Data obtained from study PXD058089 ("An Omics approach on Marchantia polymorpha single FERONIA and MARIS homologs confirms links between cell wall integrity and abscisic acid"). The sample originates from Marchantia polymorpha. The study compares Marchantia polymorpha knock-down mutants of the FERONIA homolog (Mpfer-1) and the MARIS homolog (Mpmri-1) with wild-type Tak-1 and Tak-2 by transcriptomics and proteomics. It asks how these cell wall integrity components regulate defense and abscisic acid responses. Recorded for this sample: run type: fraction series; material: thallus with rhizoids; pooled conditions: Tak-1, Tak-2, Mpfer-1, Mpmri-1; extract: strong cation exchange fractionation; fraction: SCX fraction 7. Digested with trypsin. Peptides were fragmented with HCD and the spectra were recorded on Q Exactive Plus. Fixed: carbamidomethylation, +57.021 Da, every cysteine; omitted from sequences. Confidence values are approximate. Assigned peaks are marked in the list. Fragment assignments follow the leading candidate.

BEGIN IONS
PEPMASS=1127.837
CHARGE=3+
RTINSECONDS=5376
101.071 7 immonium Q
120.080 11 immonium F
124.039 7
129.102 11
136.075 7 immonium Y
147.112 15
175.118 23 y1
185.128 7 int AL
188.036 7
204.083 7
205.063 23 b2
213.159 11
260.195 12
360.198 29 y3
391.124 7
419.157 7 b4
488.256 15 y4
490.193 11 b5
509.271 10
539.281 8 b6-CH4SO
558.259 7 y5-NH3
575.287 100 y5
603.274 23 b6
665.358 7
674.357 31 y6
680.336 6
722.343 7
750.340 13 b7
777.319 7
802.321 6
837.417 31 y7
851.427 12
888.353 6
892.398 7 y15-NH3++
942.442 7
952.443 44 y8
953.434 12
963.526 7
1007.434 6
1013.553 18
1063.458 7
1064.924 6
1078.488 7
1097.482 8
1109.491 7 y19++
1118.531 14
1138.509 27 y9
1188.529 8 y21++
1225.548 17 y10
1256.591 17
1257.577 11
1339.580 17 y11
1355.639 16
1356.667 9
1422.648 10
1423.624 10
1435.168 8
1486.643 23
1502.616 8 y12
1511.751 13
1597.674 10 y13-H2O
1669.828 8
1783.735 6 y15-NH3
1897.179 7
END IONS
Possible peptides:
- GM(+15.99)VDALFQGATGMGTQNAIM(+31.99)NSWDYVSQGQR (confidence 0.85)
- none of these (confidence 0.15)
Formula: C141H217N41O50S3
Theoretical neutral mass: 3380.4860 Da
Intensity explained: 58%
Bonds covered: 18 of 30
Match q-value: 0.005
Order not fixed by the main ion series: G1-M2, V3-D4, Q8-A10, T11-G12, M13-I19, G29-Q30